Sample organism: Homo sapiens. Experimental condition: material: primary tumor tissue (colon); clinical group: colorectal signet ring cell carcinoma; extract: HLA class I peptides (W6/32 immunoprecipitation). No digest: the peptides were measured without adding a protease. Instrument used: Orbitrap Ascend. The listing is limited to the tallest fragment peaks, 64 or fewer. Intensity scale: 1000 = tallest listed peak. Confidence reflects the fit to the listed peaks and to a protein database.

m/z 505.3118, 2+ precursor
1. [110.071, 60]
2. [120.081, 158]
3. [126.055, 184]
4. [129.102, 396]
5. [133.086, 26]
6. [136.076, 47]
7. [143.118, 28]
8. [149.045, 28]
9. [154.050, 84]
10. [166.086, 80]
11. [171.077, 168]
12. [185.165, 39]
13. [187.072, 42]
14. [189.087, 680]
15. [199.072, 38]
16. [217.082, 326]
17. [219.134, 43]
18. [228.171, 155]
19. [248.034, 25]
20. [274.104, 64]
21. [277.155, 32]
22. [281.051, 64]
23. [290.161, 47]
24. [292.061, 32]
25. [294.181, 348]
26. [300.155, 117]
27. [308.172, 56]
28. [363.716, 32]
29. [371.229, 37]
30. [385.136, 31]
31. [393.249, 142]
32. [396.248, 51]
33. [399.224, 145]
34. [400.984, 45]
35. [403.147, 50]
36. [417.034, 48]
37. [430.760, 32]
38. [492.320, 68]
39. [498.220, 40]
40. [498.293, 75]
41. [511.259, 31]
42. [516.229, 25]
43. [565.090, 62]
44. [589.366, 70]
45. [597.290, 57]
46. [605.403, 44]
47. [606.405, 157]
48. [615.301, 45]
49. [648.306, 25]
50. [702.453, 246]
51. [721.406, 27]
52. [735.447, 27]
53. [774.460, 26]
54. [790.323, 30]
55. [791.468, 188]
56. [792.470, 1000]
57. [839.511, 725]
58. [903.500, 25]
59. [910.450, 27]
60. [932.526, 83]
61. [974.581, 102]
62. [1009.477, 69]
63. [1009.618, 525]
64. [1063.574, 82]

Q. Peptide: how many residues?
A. Residue count: 9.

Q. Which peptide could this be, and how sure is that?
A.
1. GLHLRLTSL | 0.99

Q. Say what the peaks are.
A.
m/z 839.51: y7
m/z 1009.62: prec
m/z 702.45: y6
m/z 589.37: y5
m/z 110.07: Imm-H
m/z 308.17: b3
m/z 396.25: b7^2
m/z 290.16: b3-H2O
m/z 219.13: y2
m/z 430.76: b8-H2O^2
m/z 143.12: a2
m/z 774.46: b7-NH3
Likely interfering peptide: SEGELVVKF, 2+, precursor 504.27. Ions: y1 166.09, b2 217.08, b3 274.10, y2 294.18, y3 393.25, b4 403.15, y4 492.32, b5 516.23, y5 605.40, b6 615.30, y7 791.47